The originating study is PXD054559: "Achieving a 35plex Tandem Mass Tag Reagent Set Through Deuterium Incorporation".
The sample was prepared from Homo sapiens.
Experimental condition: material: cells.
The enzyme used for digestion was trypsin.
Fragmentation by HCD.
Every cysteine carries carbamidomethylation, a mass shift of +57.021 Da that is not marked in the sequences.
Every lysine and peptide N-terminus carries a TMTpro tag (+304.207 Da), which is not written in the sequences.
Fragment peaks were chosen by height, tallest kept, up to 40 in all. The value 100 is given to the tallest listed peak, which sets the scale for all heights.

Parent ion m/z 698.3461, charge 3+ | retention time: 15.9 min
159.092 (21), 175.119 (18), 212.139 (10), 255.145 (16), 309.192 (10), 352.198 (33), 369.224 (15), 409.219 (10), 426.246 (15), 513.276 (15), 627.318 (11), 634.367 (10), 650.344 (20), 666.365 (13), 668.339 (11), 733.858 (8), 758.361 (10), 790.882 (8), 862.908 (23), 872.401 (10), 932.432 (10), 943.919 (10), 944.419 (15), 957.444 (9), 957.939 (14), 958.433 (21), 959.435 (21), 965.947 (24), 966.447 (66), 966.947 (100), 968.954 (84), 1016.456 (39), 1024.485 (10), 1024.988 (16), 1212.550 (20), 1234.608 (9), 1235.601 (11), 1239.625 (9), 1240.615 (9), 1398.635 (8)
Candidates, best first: {"SGSNWGR[+28.0313]GSNMNSGPPR": "80%"}
Neutral mass: 2092.016 Da
Peaks accounted for: 1016.456 is y10 | 352.198 is y3-NH3 | 862.908 is b14^2 | 959.435 is y9 | 159.092 is Imm-W | 650.344 is b4 | 175.119 is y1 | 255.145 is y2-NH3 | 426.246 is y4 | 513.276 is y5 | 369.224 is y3 | 627.318 is y6 | 668.339 is b10^2 | 872.401 is y8 | 758.361 is y7 | 409.219 is y4-NH3 | 733.858 is b11^2 | 790.882 is b12^2